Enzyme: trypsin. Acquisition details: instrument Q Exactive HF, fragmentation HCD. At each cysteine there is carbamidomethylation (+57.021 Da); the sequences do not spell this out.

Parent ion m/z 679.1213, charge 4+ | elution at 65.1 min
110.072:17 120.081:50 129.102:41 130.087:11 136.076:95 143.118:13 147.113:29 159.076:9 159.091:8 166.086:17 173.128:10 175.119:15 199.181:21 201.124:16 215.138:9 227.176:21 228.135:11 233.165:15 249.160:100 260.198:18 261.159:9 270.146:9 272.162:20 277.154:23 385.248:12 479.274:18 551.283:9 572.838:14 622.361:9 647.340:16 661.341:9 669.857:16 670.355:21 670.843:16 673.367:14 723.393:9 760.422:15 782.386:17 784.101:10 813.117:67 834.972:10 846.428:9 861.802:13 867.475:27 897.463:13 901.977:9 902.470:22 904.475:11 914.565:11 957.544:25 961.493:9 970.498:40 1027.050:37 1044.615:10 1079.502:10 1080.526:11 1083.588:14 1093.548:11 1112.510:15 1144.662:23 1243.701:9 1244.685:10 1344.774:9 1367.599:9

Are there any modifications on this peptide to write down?
No modification to report.

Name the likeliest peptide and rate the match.
IYSALILHDDEVTVTEDKLNALIK - 0.99

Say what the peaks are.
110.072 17 imm. H
120.081 50 ?
129.102 41 y1-H2O
130.087 11 y1-NH3
136.076 95 imm. Y
143.118 13 ?
147.113 29 y1
159.076 9 internal SA
159.091 8 ?
166.086 17 ?
173.128 10 internal VT-CO
175.119 15 ?
199.181 21 internal LI-CO
201.124 16 internal VT
215.138 9 ?
227.176 21 internal LI
228.135 11 internal LN
233.165 15 ?
249.160 100 a2
260.198 18 y2
261.159 9 ?
270.146 9 ?
272.162 20 internal SAL
277.154 23 b2
385.248 12 internal SALI
479.274 18 ?
551.283 9 ?
572.838 14 y10++
622.361 9 y11++
647.340 16 y17+++
661.341 9 ?
669.857 16 ?
670.355 21 ?
670.843 16 ?
673.367 14 ?
723.393 9 ?
760.422 15 y20+++
782.386 17 ?
784.101 10 y21+++
813.117 67 y22+++
834.972 10 ?
846.428 9 ?
861.802 13 ?
867.475 27 y23+++
897.463 13 ?
901.977 9 y16++
902.470 22 ?
904.475 11 ?
914.565 11 y8
957.544 25 ?
961.493 9 y17-H2O++
970.498 40 y17++
1027.050 37 y18++
1044.615 10 ?
1079.502 10 ?
1080.526 11 ?
1083.588 14 y19++
1093.548 11 ?
1112.510 15 ?
1144.662 23 y10
1243.701 9 y11
1244.685 10 ?
1344.774 9 y12
1367.599 9 ?

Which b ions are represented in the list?
b2.

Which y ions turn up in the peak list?
y1, y2, y8, y10, y11, y12, y16, y17, y18, y19, y20, y21, y22 and y23.

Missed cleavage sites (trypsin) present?
Total missed: 1 (after K18).

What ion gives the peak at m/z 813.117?
That's y22+++ at m/z 813.117, in other words the last 22 residues (SALILHDDEVTVTEDKLNALIK), charge 3+.